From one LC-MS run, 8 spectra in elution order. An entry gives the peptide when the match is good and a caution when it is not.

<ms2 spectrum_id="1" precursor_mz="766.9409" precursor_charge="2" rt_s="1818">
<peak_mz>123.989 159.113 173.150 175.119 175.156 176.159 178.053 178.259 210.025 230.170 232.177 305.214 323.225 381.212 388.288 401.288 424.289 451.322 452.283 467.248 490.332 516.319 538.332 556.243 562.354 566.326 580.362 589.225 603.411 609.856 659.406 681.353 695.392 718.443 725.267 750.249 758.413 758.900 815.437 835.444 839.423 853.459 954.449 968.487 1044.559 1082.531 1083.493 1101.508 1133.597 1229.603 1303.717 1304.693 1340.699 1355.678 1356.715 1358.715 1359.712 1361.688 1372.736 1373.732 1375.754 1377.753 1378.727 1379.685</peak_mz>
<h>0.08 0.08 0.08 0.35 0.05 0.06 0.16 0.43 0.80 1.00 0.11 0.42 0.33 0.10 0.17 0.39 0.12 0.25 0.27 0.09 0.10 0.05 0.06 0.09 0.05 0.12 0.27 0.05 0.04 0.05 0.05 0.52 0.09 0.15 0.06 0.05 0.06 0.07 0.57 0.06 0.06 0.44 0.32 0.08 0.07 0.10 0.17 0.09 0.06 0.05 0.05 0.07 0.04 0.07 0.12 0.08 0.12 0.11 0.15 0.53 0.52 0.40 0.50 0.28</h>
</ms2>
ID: GK(tmtpro)LDGNQDLIR
Posterior probability: 90%
Competing matches: nothing close
Species: Mus musculus
Annotation: {"175.12": "y1", "305.21": "whole tag", "401.29": "y3", "490.33": "b2", "516.32": "y4", "603.41": "b3", "718.44": "b4", "758.41": "y6", "815.44": "y7"}

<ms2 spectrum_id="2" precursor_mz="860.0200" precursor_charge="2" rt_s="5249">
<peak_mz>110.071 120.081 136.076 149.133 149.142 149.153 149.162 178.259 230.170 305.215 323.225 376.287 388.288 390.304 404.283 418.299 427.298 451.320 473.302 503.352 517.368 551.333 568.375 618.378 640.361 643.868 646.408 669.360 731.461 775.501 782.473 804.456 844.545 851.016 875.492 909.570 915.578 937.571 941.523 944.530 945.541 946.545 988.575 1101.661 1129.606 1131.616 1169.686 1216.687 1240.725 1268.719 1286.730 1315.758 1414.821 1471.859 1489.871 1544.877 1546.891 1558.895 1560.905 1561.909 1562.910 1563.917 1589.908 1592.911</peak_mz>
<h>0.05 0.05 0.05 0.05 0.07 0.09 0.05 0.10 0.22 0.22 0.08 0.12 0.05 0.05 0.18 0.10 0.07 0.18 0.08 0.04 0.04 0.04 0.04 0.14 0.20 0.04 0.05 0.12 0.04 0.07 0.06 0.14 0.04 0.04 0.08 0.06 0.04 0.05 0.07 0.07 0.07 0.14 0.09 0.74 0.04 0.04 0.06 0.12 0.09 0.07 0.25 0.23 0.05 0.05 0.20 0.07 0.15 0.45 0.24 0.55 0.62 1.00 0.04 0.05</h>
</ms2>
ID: no reliable match

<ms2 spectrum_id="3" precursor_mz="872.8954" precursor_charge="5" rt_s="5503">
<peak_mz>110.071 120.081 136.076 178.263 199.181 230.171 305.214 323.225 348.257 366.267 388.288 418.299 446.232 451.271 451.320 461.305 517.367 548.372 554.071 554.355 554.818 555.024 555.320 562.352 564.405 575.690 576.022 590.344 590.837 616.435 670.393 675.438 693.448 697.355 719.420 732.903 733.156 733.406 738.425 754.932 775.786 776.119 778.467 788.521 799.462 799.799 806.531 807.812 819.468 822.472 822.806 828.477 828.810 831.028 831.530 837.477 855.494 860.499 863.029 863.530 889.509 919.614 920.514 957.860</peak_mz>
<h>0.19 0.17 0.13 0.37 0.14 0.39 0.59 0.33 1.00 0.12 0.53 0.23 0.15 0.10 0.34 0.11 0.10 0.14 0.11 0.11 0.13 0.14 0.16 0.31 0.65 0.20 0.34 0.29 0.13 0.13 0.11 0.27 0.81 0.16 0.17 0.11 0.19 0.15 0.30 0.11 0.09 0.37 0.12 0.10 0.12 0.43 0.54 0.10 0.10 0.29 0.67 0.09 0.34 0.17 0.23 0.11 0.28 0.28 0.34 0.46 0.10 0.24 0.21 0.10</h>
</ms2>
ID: (tmtpro)-IVVHM(ox)AHALK(tmtpro)PGEFGLASIC(cam)N(deam)GGGGASALLIEK(tmtpro)L
Posterior probability: 70%
Competing matches: (tmtpro)-IVVHM(ox)AHALK(tmtpro)PGEFGLASIC(cam)NGGGGASALLIEK(tmtpro)L with an M+1 precursor [15%]
Species: Mus musculus
Annotation (best match): {"110.07": "H immonium", "120.08": "F immonium", "305.21": "whole tag", "418.30": "b1", "517.37": "b2", "554.82": "b7++", "555.32": "b7++ isotope", "564.41": "y2", "575.69": "b10+++", "576.02": "b10+++ isotope", "616.44": "b3", "675.44": "y3-H2O", "693.45": "y3", "775.79": "b16+++", "788.52": "y4-H2O", "799.46": "b17+++", "806.53": "y4", "828.48": "b18+++", "863.03": "b10++", "863.53": "b10++ isotope", "919.61": "y5", "957.86": "b21+++"}

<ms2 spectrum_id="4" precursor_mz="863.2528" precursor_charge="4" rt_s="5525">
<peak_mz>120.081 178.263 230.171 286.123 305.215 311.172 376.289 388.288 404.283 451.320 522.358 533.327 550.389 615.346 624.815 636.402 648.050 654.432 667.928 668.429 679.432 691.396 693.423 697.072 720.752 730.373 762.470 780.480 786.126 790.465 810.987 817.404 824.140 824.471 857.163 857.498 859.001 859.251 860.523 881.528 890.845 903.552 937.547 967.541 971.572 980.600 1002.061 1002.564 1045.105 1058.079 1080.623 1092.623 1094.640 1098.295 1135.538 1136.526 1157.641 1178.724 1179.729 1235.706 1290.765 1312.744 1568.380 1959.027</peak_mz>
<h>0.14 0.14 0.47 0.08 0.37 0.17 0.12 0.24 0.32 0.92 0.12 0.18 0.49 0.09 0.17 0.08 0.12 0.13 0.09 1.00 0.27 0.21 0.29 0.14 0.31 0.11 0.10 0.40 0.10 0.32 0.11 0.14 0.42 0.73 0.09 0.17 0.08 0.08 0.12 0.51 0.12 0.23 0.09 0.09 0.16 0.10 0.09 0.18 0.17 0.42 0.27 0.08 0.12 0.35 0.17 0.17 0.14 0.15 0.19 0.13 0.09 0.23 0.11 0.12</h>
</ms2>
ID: no reliable match

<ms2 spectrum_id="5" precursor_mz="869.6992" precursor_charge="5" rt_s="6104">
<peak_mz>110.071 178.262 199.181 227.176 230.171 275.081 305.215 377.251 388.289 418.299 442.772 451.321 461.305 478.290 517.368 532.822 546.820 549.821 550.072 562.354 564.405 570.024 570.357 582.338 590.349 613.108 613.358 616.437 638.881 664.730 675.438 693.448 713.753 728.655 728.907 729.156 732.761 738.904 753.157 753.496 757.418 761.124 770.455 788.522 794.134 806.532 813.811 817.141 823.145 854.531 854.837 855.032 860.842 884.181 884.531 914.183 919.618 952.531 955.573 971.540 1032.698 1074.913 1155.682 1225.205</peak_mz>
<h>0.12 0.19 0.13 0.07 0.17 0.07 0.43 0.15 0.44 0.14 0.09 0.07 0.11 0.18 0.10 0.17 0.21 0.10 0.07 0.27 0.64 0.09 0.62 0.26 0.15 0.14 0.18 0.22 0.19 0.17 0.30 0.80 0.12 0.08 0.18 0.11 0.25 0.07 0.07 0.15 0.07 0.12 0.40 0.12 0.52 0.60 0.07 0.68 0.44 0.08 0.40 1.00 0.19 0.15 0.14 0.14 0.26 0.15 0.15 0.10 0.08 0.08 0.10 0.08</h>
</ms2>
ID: (tmtpro)-IVVHMAHALK(tmtpro)PGEFGLASIC(cam)NGGGGASALLIEK(tmtpro)L with an M+1 precursor
Posterior probability: 80%
Competing matches: (tmtpro)-IVVHMAHALK(tmtpro)PGEFGLASIC(cam)N(deam)GGGGASALLIEK(tmtpro)L [15%]
Species: Mus musculus
Annotation (best match): {"110.07": "H immonium", "199.18": "int LL-CO", "227.18": "int LL", "275.08": "int C(cam)N", "305.22": "whole tag", "377.25": "b4++", "418.30": "b1", "442.77": "b5++", "478.29": "b6++", "517.37": "b2", "546.82": "b7++", "562.35": "int EK(tmtpro)", "564.41": "y2", "570.36": "b10+++", "582.34": "b8++", "616.44": "b3", "638.88": "b9++", "664.73": "b13+++", "675.44": "y3-H2O", "693.45": "y3", "713.75": "b14+++", "732.76": "b15+++", "753.50": "b4", "770.46": "b16+++", "788.52": "y4-H2O", "794.13": "b17+++", "806.53": "y4", "823.15": "b18+++", "855.03": "b10++", "860.84": "b19+++", "884.53": "b5", "914.18": "b20+++", "919.62": "y5", "955.57": "b6", "1032.70": "y6", "1225.21": "b18-H2O++"}

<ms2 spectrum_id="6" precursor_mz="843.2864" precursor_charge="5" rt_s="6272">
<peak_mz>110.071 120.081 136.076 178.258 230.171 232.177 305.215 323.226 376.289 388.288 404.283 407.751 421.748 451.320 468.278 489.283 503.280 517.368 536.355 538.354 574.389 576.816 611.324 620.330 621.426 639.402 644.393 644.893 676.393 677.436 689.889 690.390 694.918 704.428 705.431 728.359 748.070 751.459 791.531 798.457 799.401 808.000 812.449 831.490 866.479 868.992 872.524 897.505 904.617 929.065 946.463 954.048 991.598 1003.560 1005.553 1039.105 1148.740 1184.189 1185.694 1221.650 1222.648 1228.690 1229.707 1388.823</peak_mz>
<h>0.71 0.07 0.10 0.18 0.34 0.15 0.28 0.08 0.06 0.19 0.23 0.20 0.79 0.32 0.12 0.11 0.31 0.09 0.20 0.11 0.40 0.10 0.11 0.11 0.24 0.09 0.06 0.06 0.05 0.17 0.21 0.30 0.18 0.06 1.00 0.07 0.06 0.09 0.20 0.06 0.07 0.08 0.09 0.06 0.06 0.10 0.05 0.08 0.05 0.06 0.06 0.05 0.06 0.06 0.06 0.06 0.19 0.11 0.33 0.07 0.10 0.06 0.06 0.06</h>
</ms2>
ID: (tmtpro)-VIGMHYFSPVDK(tmtpro)MQLLEIITTDK(tmtpro)TSK(tmtpro) with an M+1 precursor
Posterior probability: 95%
Competing matches: nothing close
Species: Mus musculus
Annotation: {"110.07": "H immonium", "120.08": "F immonium", "136.08": "Y immonium", "305.22": "whole tag", "376.29": "a1", "404.28": "b1", "421.75": "b5++", "451.32": "y1", "503.28": "b6++", "517.37": "b2", "536.36": "y4++", "538.35": "y2", "574.39": "b3", "576.82": "b7++", "611.32": "b8-H2O++", "620.33": "b8++", "639.40": "y3", "644.39": "y6++", "644.89": "y6++ isotope", "677.44": "a4", "694.92": "y7++", "705.43": "b4", "748.07": "b14+++", "751.46": "y8++", "808.00": "y9++", "866.48": "b17+++", "872.52": "y10++", "929.07": "y11++", "991.60": "y18+++", "1003.56": "int PVDK(tmtpro)MQ", "1005.55": "b6", "1221.65": "b8-H2O", "1222.65": "b8-H2O isotope", "1388.82": "y7"}

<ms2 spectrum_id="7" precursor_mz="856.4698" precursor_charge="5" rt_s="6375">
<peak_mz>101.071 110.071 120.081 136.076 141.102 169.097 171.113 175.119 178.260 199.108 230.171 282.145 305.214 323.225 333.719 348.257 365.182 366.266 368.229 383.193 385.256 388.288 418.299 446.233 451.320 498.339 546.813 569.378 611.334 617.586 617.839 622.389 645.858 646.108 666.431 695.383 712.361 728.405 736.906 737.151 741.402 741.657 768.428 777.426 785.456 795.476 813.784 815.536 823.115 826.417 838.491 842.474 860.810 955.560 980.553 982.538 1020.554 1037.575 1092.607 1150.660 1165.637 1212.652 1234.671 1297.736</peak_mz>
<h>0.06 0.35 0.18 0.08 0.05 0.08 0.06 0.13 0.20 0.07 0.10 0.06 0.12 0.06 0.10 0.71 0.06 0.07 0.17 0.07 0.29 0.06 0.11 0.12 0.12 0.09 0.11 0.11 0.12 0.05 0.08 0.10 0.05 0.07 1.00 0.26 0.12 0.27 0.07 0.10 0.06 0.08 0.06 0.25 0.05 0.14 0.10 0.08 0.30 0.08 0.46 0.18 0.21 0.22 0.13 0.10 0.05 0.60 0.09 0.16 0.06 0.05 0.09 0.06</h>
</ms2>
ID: (tmtpro)-LGFYGLHESDLDK(tmtpro)VFHLPTTTFIGGQEPALPLR with an M+1 precursor
Posterior probability: 99%
Competing matches: nothing close
Species: Mus musculus
Annotation: {"101.07": "Q immonium", "110.07": "H immonium", "120.08": "F immonium", "136.08": "Y immonium", "141.10": "int PA-CO", "169.10": "int PA", "171.11": "int GL", "175.12": "y1", "199.11": "int PT", "305.21": "whole tag", "333.72": "y6++", "368.23": "y3-NH3", "385.26": "y3", "418.30": "b1", "498.34": "y4", "546.81": "b7++", "569.38": "y5", "611.33": "b8++", "622.39": "b3", "666.43": "y6", "695.38": "b13+++", "712.36": "b10++", "728.41": "b14+++", "777.43": "b15+++", "785.46": "b4", "795.48": "y7", "823.12": "b16+++", "826.42": "b12++", "842.47": "b5", "860.81": "b17+++", "955.56": "b6", "980.55": "y9", "1020.55": "y10-NH3", "1037.58": "y10", "1150.66": "y11", "1165.64": "b15++", "1297.74": "y12"}

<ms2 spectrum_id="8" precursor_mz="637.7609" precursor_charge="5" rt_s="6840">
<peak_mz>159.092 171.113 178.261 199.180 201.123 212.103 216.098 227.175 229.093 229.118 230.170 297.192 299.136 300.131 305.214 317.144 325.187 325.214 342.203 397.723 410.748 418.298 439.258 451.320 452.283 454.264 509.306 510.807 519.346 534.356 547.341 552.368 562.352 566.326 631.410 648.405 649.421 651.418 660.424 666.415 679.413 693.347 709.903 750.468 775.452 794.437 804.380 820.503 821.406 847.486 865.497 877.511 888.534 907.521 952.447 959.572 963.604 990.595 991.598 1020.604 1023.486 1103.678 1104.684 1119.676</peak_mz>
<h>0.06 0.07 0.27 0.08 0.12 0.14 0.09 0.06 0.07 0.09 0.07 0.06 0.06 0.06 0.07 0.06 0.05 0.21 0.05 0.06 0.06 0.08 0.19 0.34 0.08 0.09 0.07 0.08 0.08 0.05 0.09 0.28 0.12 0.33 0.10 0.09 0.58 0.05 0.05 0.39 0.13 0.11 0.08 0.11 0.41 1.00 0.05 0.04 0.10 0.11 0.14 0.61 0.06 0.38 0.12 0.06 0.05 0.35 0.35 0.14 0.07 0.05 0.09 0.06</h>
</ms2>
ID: (tmtpro)-FGGIDILVNNASAISLTNTLDTPTK(tmtpro) with an M+1 precursor
Posterior probability: 70%
Competing matches: (tmtpro)-FGGIDILVNNASAISLTN(deam)TLDTPTK(tmtpro) [25%]
Annotation (best match): {"171.11": "int GI", "199.18": "int IL-CO", "201.12": "int IS", "216.10": "int TN", "227.18": "int IL", "229.09": "int NN", "229.12": "int ID", "299.14": "int TNT-H2O", "300.13": "int NNA", "305.21": "whole tag", "317.14": "int TNT", "325.21": "y3++", "342.20": "int IDI", "451.32": "y1", "452.28": "b1", "509.31": "b2", "534.36": "y2-H2O", "552.37": "y2", "566.33": "b3", "631.41": "y3-H2O", "649.42": "y3", "651.42": "a4", "679.41": "b4", "750.47": "y4", "794.44": "b5", "847.49": "y5-H2O", "865.50": "y5", "907.52": "b6", "1020.60": "b7", "1119.68": "b8"}

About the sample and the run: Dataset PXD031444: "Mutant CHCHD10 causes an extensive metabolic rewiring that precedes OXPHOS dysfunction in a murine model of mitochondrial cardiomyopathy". The biological material was derived from Mus musculus. Enzyme used for proteolysis: trypsin. Fragment spectra were generated by HCD and measured on Orbitrap Fusion Lumos.